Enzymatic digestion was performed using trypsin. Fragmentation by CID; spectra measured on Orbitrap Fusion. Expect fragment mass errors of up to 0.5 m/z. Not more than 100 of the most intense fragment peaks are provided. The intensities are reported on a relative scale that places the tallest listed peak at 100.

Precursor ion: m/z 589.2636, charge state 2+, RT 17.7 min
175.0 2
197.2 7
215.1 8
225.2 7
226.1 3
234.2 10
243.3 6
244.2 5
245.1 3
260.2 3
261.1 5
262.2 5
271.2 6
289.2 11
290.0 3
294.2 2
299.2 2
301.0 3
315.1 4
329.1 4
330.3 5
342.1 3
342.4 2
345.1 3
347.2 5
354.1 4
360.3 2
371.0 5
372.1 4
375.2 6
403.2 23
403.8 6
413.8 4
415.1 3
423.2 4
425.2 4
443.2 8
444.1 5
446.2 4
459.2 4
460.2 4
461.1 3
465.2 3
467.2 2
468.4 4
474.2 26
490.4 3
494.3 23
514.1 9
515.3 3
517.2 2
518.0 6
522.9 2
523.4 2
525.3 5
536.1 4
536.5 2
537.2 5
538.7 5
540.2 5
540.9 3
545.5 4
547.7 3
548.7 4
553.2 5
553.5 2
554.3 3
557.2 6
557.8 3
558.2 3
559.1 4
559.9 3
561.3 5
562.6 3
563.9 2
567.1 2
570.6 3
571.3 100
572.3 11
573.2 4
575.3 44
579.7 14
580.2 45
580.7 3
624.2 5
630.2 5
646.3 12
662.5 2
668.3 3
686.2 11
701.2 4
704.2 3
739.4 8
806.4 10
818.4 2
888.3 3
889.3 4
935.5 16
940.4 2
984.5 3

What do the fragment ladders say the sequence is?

Precursor neutral mass is 1176.513 Da (m/z 589.2636, charge state 2+).

y ladder, starting at 19.018 for water plus a proton, read from the C-terminus:
y2 289.2: +270.2 = a gap (could be N + R, in either order)
y3 403.2: +114.0 = N
y4 474.2: +71.0 = A
y5 575.3: +101.1 = T
y6 646.3: +71.0 = A
y7 806.4: +160.1 = C(+57.02)
y8 935.5: +129.1 = E
Mass difference, last y ion to MH+: 242.0 = a gap (could be E + L/I, or K/Q + N, in either order)

With a proton (1.007) as the starting point, the b ladder from the N-terminus reads:
b(n) 704.2: +703.2 = a stretch of undetermined residues
b(n) 889.3: +185.1 = a gap (could be A + N, or G + K/Q, in either order)
End of the b ladder to MH+ - H2O: 270.2 = a gap (could be N + R, in either order)

That gives <242.0>EC(+57.02)ATAN<270.2>; these steps do not settle the rest.

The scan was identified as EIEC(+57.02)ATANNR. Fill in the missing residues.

242.0 Da is EI, whose residues add up to 242.127.
270.2 Da is NR, whose residues add up to 270.144.
Calculated mass 1176.519 Da; observed 1176.513 Da.

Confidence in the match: near certain
Fragment annotation: 289.2 [y2]; 403.2 [y3]; 474.2 [y4]; 575.3 [y5]; 646.3 [y6]; 806.4 [y7]; 935.5 [y8]; 704.2 [b6]; 889.3 [b8]; 271.2 [y2-H2O]; 225.2 [b2-H2O]; 354.1 [b3-H2O]; 514.1 [b4-H2O]; 686.2 [b6-H2O]; 215.1 [a2]; 580.2 [precursor-H2O^2]; 515.3 [b4-H2O iso1]